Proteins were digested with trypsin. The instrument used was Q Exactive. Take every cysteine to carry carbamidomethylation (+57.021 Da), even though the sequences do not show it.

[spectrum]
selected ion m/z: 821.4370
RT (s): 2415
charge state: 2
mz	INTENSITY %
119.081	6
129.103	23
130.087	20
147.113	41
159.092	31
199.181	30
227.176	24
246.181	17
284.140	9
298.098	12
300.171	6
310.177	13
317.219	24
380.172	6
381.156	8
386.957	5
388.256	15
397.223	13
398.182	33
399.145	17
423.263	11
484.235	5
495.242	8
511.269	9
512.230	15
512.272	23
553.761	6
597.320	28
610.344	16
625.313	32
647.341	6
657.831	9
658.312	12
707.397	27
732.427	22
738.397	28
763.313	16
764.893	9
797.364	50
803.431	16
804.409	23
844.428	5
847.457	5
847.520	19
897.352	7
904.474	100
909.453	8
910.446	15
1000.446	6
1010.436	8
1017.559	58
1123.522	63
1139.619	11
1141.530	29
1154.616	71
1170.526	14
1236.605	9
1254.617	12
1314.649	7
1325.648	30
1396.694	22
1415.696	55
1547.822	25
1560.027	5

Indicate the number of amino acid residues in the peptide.
It has 16 residues.

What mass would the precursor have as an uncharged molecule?
That works out to 1640.859 Da: (m/z − 1.00728) × 2.

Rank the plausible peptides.
IITCHLGN(+0.98)GSSLAAVK
Probability: 99%

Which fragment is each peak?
{"y1": 147.113, "y2": 246.181, "y3": 317.219, "y4": 388.256, "y8": 732.427, "y9": 847.457, "y10": 904.474, "y11": 1017.559, "y12": 1154.616, "y13": 1314.649, "y13 2+": 657.831, "y14": 1415.696, "y15 2+": 764.893, "b2": 227.176, "b5": 625.313, "b6": 738.397, "b8": 910.446, "b9 2+": 484.235, "b11": 1141.530, "b12": 1254.617, "b13": 1325.648, "b14": 1396.694, "y1-H2O": 129.103, "y1-NH3": 130.087, "b11-H2O": 1123.522, "b12-H2O": 1236.605, "a2": 199.181, "a5": 597.320, "internal-CH": 298.098, "internal-TCH": 399.145, "internal-ITCH": 512.230}

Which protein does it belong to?
Acetate kinase (ackA, A0A0B7H073, Treponema phagedenis), residues 203 to 218.

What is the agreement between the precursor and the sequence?
The deviation from the calculated m/z of 821.4351 is +2.3 ppm.

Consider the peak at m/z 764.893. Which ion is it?
At m/z 764.893 the ion is y15 2+, which denotes the last 15 residues (ITCHLGNGSSLAAVK), charge 2+.

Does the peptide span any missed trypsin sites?
Missed sites: 0.